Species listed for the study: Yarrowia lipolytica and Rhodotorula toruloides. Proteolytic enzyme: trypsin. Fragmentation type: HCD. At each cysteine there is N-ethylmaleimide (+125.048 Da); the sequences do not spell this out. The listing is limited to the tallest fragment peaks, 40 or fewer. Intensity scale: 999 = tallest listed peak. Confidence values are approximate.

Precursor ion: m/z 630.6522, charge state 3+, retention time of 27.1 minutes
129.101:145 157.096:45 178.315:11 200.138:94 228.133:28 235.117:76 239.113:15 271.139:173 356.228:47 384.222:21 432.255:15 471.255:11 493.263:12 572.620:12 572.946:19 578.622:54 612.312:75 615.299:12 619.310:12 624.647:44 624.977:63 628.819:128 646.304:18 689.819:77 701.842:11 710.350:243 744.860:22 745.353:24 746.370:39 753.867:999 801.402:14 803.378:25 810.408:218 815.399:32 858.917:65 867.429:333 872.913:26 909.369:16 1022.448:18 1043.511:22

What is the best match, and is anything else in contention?
GVNISYGRPAEGQEERK, almost certain, 99%

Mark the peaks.
y(3) = 432.255, y(6) = 746.370, y(9) = 1043.511, y(11)++ = 628.819, y(12)++ = 710.350, y(13)++ = 753.867, y(14)++ = 810.408, y(15)++ = 867.429, y(15)+++ = 578.622, b(2) = 157.096, b(3) = 271.139, b(4) = 384.222, b(5) = 471.255, y(12)-NH3++ = 701.842, y(13)-H2O++ = 744.860, y(13)-NH3++ = 745.353, y(14)-H2O++ = 801.402, y(15)-NH3++ = 858.917, a(2) = 129.101, a(4) = 356.228, parent-H2O+++ = 624.647, parent-NH3+++ = 624.977, internal NI-CO = 200.138, internal NI = 228.133